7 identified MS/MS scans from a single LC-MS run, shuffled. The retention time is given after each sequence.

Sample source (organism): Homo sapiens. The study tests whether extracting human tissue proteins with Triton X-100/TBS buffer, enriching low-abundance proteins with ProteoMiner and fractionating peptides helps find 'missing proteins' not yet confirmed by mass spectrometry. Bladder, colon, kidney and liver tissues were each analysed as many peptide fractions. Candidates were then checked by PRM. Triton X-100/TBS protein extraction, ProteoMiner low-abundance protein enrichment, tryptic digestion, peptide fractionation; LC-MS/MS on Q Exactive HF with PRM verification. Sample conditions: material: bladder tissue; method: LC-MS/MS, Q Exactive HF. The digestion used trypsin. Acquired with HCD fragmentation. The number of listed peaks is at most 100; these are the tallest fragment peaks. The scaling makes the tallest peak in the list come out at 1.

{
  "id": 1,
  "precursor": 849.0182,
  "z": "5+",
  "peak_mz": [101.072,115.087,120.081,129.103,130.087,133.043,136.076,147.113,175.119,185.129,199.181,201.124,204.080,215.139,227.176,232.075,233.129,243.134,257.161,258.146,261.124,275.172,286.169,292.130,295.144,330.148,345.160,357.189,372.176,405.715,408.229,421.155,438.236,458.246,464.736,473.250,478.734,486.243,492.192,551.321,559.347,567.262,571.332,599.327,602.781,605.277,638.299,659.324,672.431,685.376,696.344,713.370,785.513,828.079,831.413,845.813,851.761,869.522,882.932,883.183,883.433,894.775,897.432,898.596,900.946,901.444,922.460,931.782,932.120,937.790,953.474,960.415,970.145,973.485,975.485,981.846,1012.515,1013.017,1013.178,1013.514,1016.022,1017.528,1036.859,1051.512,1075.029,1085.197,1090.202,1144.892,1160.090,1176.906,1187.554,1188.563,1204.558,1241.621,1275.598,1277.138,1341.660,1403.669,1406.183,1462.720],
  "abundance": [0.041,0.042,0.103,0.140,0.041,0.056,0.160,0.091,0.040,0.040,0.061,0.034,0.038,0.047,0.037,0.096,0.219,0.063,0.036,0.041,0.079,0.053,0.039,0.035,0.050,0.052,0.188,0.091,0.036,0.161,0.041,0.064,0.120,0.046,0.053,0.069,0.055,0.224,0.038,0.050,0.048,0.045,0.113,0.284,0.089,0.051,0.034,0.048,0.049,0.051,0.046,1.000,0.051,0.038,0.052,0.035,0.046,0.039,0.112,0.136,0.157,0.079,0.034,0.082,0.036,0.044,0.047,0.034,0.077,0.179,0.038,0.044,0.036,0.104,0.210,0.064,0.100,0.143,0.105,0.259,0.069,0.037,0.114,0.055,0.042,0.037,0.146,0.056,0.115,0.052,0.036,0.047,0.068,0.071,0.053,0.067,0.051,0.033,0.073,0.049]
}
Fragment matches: Imm-Q (101.07); Imm-F (120.08); y1-H2O (129.10); y1-NH3 (130.09); Imm-C(cam) (133.04); Imm-Y (136.08); y1 (147.11); int AL (185.13); int LI-CO (199.18); int C[+57.0215]A-CO (204.08); int IE-CO (215.14); int LI (227.18); int C[+57.0215]A (232.08); int PY-CO (233.13); int IE (243.13); y2-H2O (257.16); y2-NH3 (258.15); int PY (261.12); y2 (275.17); int YQ (292.13); int C[+57.0215]AL (345.16); b7++ (357.19); int IEE (372.18); b8++ (405.72); int PYC[+57.0215] (421.16); y3 (438.24); a5 (458.25); b9-NH3++ (478.73); b5 (486.24); int PYC[+57.0215]A (492.19); y4 (551.32); b10++ (567.26); a6 (571.33); b6 (599.33); b11++ (602.78); int PYC[+57.0215]AL (605.28); y10++ (638.30); b12++ (659.32); a7 (685.38); b7-NH3 (696.34); b7 (713.37); y20+++ (828.08); y21+++ (851.76); y22+++ (894.78); y7 (922.46); y23+++ (937.79); y15++ (953.47); b9 (973.49); y24+++ (975.49); y25+++ (1013.18); y25+++ 13C (1013.51); y16++ (1017.53); y26+++ (1036.86); y8 (1051.51); y17++ (1075.03); y27+++ (1090.20); y19++ (1160.09); y29+++ (1176.91); y9 (1188.56); b11 (1204.56); y20++ (1241.62); y10 (1275.60); y21++ (1277.14); y22++ (1341.66); y11 (1403.67); y23++ (1406.18); y24++ (1462.72)
Best match: RNGTGINPYC[+57.0215]ALIEEAYGLDKIEFLQSHENQEIYQK [very strong, 99%]
RT (min): 100.2

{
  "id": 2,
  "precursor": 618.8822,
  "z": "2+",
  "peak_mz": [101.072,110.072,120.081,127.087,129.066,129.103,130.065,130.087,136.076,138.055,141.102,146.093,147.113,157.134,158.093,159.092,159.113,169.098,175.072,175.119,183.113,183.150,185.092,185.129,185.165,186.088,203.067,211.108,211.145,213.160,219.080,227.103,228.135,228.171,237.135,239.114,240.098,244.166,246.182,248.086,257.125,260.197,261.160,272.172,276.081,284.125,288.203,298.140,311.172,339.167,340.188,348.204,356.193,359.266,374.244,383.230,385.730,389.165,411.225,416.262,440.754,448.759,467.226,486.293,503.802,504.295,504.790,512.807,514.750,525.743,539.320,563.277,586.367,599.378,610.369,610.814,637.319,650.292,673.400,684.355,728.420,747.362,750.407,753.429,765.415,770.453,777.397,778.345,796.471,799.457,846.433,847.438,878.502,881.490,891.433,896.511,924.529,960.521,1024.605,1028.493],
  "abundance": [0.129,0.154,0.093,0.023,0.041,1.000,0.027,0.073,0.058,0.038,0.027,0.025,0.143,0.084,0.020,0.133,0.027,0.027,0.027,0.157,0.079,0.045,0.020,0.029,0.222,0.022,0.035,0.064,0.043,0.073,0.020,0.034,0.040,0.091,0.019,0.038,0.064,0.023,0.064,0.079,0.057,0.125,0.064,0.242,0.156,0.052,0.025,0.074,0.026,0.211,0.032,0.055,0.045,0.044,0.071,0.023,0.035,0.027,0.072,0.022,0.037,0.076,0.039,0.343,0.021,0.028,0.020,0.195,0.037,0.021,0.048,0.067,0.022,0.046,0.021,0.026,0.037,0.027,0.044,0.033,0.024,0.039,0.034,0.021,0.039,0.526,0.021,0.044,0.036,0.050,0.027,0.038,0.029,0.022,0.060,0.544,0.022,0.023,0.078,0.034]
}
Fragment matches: y1-H2O (129.10); y1-NH3 (130.09); y1 (147.11); a2 (185.17); b2 (213.16); y2 (260.20); int PAE (298.14); int EIP (340.19); int PAEI (411.23); y8++ (448.76); y4 (486.29); y9-H2O++ (503.80); y9-NH3++ (504.30); y9++ (512.81); y5 (599.38); p-NH3++ (610.37); int PAEIPE (637.32); y6 (728.42); y7 (799.46); y8-H2O (878.50); y8 (896.51); y9 (1024.61)
Best match: IVKPAEIPELK [very strong, 99%]
RT (min): 47.7

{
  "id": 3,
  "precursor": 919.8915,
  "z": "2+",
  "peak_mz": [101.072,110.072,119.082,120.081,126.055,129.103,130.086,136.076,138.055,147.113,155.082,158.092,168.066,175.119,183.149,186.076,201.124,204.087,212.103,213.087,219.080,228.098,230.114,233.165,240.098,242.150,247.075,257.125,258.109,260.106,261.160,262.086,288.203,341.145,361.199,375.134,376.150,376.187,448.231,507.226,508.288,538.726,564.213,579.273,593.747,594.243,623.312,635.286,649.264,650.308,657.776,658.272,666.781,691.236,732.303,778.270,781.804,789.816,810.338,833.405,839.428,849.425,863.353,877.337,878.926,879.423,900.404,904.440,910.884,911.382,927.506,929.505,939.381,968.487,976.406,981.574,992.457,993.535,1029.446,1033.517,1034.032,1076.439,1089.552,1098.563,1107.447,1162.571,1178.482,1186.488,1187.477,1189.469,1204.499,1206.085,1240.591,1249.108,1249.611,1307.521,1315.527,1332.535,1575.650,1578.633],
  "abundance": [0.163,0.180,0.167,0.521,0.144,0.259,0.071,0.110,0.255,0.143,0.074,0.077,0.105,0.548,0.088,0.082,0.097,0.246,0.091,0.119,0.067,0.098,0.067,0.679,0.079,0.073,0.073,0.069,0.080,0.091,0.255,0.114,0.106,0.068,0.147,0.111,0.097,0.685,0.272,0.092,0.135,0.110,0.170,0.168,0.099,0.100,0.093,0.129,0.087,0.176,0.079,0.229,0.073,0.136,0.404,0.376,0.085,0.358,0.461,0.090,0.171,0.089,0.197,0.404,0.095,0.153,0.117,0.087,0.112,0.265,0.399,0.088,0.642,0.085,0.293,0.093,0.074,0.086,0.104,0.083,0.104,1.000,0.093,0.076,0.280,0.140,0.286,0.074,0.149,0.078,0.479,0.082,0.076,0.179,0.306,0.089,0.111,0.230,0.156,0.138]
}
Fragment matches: Imm-Q (101.07); Imm-H (110.07); Imm-F (120.08); y1-NH3 (158.09); y1 (175.12); int MS (219.08); a2 (233.17); int DM (247.08); int QQ (257.13); int MQ (260.11); b2 (261.16); y2 (361.20); int DMQ (375.13); b3 (376.19); y3 (448.23); b4 (507.23); y8++ (538.73); y4 (579.27); y9-H2O++ (593.75); y9-NH3++ (594.24); b5 (635.29); y5 (650.31); y10-H2O++ (657.78); y10-NH3++ (658.27); y10++ (666.78); y11++ (732.30); y12++ (789.82); y6 (810.34); y13++ (863.35); b7 (900.40); p-H2O++ (910.88); p-NH3++ (911.38); y7 (939.38); b8 (1029.45); y8 (1076.44); y9-H2O (1186.49); y9-NH3 (1187.48); b9 (1189.47); y9 (1204.50); y10-NH3 (1315.53); y12 (1578.63)
Best match: LFDMQQHEC[+57.0215]AMSWR [very strong, 99%]
RT (min): 64.1

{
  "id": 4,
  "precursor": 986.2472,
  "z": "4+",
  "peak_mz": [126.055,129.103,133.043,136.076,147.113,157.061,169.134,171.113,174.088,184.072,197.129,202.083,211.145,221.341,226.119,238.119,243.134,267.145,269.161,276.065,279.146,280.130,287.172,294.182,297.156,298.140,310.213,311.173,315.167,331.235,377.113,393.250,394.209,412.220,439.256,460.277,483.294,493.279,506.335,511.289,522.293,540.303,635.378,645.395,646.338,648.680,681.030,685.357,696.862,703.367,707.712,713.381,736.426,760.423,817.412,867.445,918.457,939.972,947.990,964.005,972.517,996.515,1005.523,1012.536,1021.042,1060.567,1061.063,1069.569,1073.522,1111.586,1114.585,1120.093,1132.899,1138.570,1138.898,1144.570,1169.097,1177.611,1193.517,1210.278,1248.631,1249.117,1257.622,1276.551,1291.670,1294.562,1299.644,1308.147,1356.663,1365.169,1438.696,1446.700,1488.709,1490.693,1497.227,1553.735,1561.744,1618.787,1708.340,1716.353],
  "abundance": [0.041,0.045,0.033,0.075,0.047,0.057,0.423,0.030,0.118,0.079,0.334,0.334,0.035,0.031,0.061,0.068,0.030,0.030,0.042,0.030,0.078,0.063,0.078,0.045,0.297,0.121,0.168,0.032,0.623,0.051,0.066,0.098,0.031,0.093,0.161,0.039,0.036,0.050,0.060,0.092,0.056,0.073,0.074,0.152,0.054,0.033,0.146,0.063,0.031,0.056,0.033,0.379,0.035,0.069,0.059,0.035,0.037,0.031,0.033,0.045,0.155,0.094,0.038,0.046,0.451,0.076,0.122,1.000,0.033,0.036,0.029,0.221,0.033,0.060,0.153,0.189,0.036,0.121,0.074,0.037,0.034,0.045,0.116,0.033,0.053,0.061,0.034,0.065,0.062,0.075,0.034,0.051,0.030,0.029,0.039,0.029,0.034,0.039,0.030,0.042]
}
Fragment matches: y1-H2O (129.10); Imm-C(cam) (133.04); Imm-Y (136.08); y1 (147.11); int PV-CO (169.13); a2 (174.09); b2-H2O (184.07); int PV (197.13); b2 (202.08); int LP (211.15); int LE (243.13); int C[+57.0215]D (276.07); a3 (287.17); int PVP (294.18); b3-H2O (297.16); b3-NH3 (298.14); int LPV (310.21); b3 (315.17); y3 (331.24); int TC[+57.0215]D (377.11); int PVPV (393.25); b4-H2O (394.21); b4 (412.22); int PVLE (439.26); y4 (460.28); a5 (483.29); b5-H2O (493.28); int PVPVL (506.34); b5 (511.29); int PVLET (540.30); int PVPVLE (635.38); y6 (645.40); y11++ (646.34); y17+++ (648.68); y18+++ (681.03); y12++ (696.86); int PVLETY (703.37); y19+++ (713.38); y7 (760.42); y15++ (867.45); y17-NH3++ (964.01); y17++ (972.52); y18-NH3++ (1012.54); y18++ (1021.04); y19-H2O++ (1060.57); y19-NH3++ (1061.06); y19++ (1069.57); y20-NH3++ (1111.59); y20++ (1120.09); y30+++ (1144.57); y21-NH3++ (1169.10); y21++ (1177.61); y22-NH3++ (1249.12); y22++ (1257.62); y11 (1291.67); y23-NH3++ (1299.64); y23++ (1308.15); y24-NH3++ (1356.66); y24++ (1365.17); y25++ (1446.70); y26-NH3++ (1488.71); y26++ (1497.23); y27++ (1561.74); y30++ (1716.35)
Best match: NSLPVPVLETYNTC[+57.0215]DTPPPLNNLTPYRDDGKEALK [very strong, 99%]
RT (min): 82.7

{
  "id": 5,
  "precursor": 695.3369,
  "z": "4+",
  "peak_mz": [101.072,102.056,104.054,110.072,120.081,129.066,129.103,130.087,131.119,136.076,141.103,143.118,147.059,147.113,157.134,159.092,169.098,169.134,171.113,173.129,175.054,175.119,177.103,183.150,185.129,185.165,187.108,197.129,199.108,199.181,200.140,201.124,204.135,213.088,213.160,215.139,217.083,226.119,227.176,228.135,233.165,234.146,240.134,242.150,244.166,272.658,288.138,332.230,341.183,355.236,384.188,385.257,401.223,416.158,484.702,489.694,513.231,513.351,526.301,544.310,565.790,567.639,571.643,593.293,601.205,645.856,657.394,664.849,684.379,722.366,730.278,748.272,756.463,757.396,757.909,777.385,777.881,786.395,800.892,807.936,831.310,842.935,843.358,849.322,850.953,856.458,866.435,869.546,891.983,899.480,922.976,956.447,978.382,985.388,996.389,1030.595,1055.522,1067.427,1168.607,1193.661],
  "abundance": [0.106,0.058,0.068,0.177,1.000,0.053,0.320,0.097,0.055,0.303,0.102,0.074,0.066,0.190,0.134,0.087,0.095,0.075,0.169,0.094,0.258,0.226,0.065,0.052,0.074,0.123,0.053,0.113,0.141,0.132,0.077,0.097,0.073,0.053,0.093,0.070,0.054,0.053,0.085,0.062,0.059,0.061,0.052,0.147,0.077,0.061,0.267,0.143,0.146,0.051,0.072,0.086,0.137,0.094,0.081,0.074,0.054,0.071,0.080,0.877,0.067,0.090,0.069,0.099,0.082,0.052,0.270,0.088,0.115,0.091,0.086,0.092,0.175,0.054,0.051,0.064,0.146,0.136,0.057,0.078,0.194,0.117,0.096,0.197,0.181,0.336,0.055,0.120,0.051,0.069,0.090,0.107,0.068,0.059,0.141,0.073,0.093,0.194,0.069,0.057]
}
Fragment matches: Imm-Q (101.07); Imm-E (102.06); Imm-H (110.07); Imm-F (120.08); y1-H2O (129.10); y1-NH3 (130.09); int AP-CO (141.10); int GL-CO (143.12); y1 (147.11); int AP (169.10); int GL (171.11); int LV-CO (185.17); y2-NH3 (187.11); int PT (199.11); int LL-CO (199.18); y2 (204.14); int PD (213.09); int LV (213.16); int LL (227.18); y5++ (272.66); y3 (332.23); int PDK (341.18); int PTGQ (384.19); b7-H2O++ (416.16); b8-H2O++ (489.69); int PTGQE (513.23); y5-H2O (526.30); y5 (544.31); b5 (601.21); y6 (657.39); b6 (748.27); y7 (756.46); y15++ (807.94); b7-H2O (831.31); b7 (849.32); y16++ (856.46); y8 (869.55); y17++ (891.98); b8-H2O (978.38); b8 (996.39); b9 (1067.43)
Best match: TC[+57.0215]SHDFTFAPTGQEC[+57.0215]GLLVIPDKGK [very strong, 99%]
RT (min): 69.8

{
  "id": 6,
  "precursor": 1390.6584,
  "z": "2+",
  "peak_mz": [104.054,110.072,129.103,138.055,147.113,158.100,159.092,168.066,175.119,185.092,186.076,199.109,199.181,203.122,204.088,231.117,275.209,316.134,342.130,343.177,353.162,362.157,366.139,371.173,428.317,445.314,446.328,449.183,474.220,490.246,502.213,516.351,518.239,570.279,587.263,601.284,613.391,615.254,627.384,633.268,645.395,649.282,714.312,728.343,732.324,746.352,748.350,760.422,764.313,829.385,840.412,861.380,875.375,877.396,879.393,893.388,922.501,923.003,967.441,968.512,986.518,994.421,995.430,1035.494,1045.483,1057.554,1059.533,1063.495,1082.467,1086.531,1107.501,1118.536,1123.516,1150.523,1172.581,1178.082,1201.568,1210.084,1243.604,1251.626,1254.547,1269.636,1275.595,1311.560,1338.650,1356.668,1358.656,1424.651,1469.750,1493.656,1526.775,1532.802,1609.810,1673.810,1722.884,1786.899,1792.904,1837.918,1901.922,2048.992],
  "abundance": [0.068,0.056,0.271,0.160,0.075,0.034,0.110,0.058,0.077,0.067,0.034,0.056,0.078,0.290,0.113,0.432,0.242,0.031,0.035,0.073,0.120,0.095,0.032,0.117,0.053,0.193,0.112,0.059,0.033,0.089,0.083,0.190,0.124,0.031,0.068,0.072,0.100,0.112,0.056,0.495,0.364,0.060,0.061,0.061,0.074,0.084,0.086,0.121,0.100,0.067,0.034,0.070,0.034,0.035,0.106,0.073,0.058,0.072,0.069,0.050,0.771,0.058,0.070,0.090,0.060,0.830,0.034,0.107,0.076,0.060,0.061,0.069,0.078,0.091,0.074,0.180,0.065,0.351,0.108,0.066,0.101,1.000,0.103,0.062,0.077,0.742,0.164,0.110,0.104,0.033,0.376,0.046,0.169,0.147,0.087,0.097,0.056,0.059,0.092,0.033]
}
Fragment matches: Imm-M (104.05); y1-H2O (129.10); y1 (147.11); Imm-W (159.09); int PS (185.09); a2 (203.12); b2 (231.12); y2 (275.21); int MPS (316.13); int PED (342.13); int PSW-H2O (353.16); b3 (362.16); int PSW (371.17); y4 (445.31); int WFD (449.18); int MPSW (502.21); y5 (516.35); int PSWF (518.24); y6-H2O (627.38); int PSWFD (633.27); y6 (645.40); b6-H2O (714.31); b6 (732.32); int PSWFDL (746.35); y7 (760.42); b7-H2O (861.38); b7 (879.39); y9-H2O (968.51); y9 (986.52); b8 (994.42); b8 13C (995.43); y10 (1057.55); b9 (1107.50); y11 (1172.58); y22-CH4SO++ (1178.08); y22-NH3++ (1201.57); y22++ (1210.08); y23-CH4SO++ (1243.60); y12-H2O (1251.63); b10 (1254.55); y12 (1269.64); y23++ (1275.60); b11 (1311.56); y13-H2O (1338.65); y13 (1356.67); p-CH4SO++ (1358.66); b12 (1424.65); y14 (1469.75); b13-H2O (1493.66); y15 (1526.78); y16-CH4SO (1609.81); y16 (1673.81); y17 (1786.90); y18-CH4SO (1837.92); y18 (1901.92); y19 (2048.99)
Best match: MVMPSWFDLM[+15.9949]GLSPDAPEDEAGIKK [very strong, 99%]
RT (min): 98.1

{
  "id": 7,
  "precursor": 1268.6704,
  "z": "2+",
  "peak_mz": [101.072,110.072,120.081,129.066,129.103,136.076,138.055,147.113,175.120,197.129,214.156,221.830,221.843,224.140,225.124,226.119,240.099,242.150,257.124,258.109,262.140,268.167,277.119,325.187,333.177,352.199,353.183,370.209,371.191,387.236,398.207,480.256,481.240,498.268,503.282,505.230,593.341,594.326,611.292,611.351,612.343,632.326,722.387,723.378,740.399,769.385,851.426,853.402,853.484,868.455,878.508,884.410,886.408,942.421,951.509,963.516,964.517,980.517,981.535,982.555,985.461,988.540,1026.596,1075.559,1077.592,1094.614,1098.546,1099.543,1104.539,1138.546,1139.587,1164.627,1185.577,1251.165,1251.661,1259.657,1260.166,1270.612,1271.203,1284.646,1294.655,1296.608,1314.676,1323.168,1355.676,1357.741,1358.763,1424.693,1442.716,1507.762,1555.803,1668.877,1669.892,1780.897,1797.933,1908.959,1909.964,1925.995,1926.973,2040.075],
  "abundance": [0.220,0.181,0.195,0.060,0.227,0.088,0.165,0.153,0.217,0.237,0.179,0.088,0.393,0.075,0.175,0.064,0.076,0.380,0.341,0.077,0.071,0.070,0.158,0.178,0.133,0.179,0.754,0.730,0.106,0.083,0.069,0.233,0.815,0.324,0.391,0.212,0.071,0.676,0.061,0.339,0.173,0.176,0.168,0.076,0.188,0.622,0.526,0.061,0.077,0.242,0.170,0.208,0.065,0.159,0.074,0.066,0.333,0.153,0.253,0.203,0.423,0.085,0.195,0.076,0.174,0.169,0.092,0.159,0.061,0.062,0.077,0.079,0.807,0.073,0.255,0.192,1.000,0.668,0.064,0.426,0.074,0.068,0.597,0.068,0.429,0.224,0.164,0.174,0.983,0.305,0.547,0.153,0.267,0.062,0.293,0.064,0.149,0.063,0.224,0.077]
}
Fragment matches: a1 (101.07); Imm-H (110.07); y1-H2O (129.10); y1 (147.11); a2 (214.16); b2-H2O (224.14); b2-NH3 (225.12); int QE-H2O (240.10); b2 (242.15); int QQ (257.12); int QE (258.11); y2 (262.14); y3 (333.18); b3-H2O (352.20); b3-NH3 (353.18); b3 (370.21); int LQE (371.19); b4-H2O (480.26); b4-NH3 (481.24); b4 (498.27); y5 (503.28); b5-H2O (593.34); b5-NH3 (594.33); b5 (611.35); y6 (632.33); b6-NH3 (722.39); y7 (769.39); b7-NH3 (851.43); b7 (868.46); y8 (884.41); b8-NH3 (964.52); b8 (981.54); y9 (985.46); y20-NH3++ (1075.56); b9-NH3 (1077.59); b9 (1094.61); y10 (1098.55); y21-NH3++ (1139.59); b10-NH3 (1164.63); y11 (1185.58); p-H2O++ (1259.66); p-NH3++ (1260.17); y12 (1284.65); y13 (1355.68); y14-H2O (1424.69); y14 (1442.72); y15 (1555.80); y16 (1668.88); y16 13C (1669.89); y17-NH3 (1780.90); y17 (1797.93); y18-NH3 (1908.96); y18 (1926.00)
Best match: QLQQLQELLSAVSLTDHEGLADK [very strong, 99%]
RT (min): 102.0